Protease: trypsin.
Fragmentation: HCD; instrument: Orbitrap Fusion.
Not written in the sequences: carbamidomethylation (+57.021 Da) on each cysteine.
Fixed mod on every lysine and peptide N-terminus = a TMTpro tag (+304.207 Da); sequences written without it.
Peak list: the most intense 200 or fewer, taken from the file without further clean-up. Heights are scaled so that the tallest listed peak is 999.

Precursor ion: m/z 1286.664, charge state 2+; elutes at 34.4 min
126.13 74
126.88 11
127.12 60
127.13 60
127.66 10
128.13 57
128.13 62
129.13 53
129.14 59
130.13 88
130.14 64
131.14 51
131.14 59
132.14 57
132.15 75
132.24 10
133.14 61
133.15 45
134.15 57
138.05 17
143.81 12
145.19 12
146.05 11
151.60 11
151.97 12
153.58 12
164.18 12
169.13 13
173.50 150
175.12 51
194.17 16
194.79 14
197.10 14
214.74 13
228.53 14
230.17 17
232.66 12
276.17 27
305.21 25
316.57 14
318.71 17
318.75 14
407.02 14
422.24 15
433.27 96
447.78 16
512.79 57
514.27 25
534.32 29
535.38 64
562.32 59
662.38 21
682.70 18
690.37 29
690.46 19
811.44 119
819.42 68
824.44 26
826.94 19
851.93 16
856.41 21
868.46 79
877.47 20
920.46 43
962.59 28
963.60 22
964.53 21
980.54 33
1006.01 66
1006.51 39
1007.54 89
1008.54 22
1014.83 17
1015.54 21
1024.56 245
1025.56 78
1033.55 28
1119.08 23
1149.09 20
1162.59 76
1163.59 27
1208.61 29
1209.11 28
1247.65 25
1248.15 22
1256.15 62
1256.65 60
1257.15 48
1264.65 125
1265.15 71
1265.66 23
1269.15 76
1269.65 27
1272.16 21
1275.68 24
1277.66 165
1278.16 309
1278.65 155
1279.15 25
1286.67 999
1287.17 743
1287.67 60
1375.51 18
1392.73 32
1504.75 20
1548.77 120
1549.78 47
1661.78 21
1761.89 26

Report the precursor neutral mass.
Taking the proton mass 1.00728 off the m/z and then multiplying by 2 gives 2571.313 Da.

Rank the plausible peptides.
QEGAETLELSADGRPVTTHTR
Match confidence: high, 99%

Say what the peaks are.
y1 +R = 175.12, y2 +T = 276.17, y4 +TH = 514.27, y7 +PVT = 811.44, y9 +GR = 1024.56, y15++ = 826.94, y16++ +T = 877.47, y19++ +GAE = 1006.01, b1 +Q = 433.27, b2 +E = 562.32, b4 +GA = 690.37, b5 +E = 819.42, b6 +T = 920.46, b7 +L = 1033.55, b8 +E = 1162.59, b9 +L = 1275.68, b12 +SAD = 1548.77, b14 +GR = 1761.89, b19++ = 1149.09, y9-NH3 = 1007.54, y13-H2O = 1392.73, y16-H2O++ = 868.46, b7-H2O = 1015.54, a2 = 534.32, a4 = 662.38, precursor-H2O++ = 1277.66, precursor-NH3++ = 1278.16, precursor++ = 1286.67, whole tag = 305.21, tag reporter = 126.13, tag reporter = 127.12, tag reporter = 127.13, tag reporter = 128.13, tag reporter = 128.13, tag reporter = 129.13, tag reporter = 129.14, tag reporter = 130.13, tag reporter = 130.14, tag reporter = 131.14, tag reporter = 131.14, tag reporter = 132.14, tag reporter = 132.15, tag reporter = 133.14, tag reporter = 133.15, tag reporter = 134.15, y19++ 13C = 1006.51, y9-NH3 13C = 1008.54, y9 13C = 1025.56, b8 13C = 1163.59, precursor-NH3++ 13C = 1278.65, precursor-NH3++ 13C2 = 1279.15, precursor++ 13C = 1287.17, precursor++ 13C2 = 1287.67, b12 13C = 1549.78

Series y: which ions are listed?
y1, y2, y4, y7, y9, y15, y16 and y19.

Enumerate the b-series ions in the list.
b1, b2, b4, b5, b6, b7, b8, b9, b12, b14 and b19.

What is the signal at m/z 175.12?
m/z 175.12 = y1; the last residue (R), charge 1+.

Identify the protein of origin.
Vesicular glutamate transporter 1 (Slc17a7, Q62634), residues 27 to 47.